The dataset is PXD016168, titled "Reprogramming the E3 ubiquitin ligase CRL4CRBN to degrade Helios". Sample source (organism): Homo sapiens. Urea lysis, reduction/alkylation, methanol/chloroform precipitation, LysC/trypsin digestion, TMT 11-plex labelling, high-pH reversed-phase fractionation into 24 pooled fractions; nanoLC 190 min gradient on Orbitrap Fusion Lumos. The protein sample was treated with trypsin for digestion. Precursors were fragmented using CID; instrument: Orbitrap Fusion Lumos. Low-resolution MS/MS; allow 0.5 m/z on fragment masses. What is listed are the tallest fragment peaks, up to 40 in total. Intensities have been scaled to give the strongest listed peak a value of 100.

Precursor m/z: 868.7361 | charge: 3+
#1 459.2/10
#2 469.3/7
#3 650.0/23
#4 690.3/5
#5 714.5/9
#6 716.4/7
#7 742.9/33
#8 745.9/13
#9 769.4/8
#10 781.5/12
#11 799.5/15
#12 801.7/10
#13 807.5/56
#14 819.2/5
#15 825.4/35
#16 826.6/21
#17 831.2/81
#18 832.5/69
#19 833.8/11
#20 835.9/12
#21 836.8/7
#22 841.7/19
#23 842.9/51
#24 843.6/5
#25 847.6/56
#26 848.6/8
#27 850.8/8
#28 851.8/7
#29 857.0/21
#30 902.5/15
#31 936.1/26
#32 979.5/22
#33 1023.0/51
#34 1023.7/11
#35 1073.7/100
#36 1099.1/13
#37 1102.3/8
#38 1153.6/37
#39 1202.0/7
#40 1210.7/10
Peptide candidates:
1. (ac)-AANC(cam)TSSWSLGESC(cam)NRPGLELPR - 99%
Mods: acetylation on the N-terminus, carbamidomethylation on C4 and carbamidomethylation on C14
Formula: C107H170N34O38S2
Monoisotopic mass: 2603.1857 Da
Precursor mass error: +0.3 ppm
Matched intensity: 63%
Taxon: Homo sapiens
Observed mass: 2603.186 Da
Residues whose order the peaks leave open: S13-N15, P17-R23
Fragment ions:
#1 459.2/10 (b4)
#2 469.3/7 (y8(2+))
#3 650.0/23 (y11(2+))
#4 690.3/5 (none)
#5 714.5/9 (y12(2+))
#6 716.4/7 (none)
#7 742.9/33 (y13(2+))
#8 745.9/13 (none)
#9 769.4/8 (y20(3+))
#10 781.5/12 (y7)
#11 799.5/15 (y14(2+))
#12 801.7/10 (none)
#13 807.5/56 (y21(3+))
#14 819.2/5 (none)
#15 825.4/35 (b15-H2O(2+) or y22-H2O(3+))
#16 826.6/21 (none)
#17 831.2/81 (y22(3+))
#18 832.5/69 (none)
#19 833.8/11 (none)
#20 835.9/12 (none)
#21 836.8/7 (none)
#22 841.7/19 (none)
#23 842.9/51 (y15(2+))
#24 843.6/5 (none)
#25 847.6/56 (none)
#26 848.6/8 (none)
#27 850.8/8 (none)
#28 851.8/7 (none)
#29 857.0/21 (none)
#30 902.5/15 (none)
#31 936.1/26 (y16(2+))
#32 979.5/22 (y17(2+) or a9)
#33 1023.0/51 (y18(2+))
#34 1023.7/11 (none)
#35 1073.7/100 (y19(2+))
#36 1099.1/13 (none)
#37 1102.3/8 (none)
#38 1153.6/37 (y20(2+))
#39 1202.0/7 (none)
#40 1210.7/10 (y21(2+))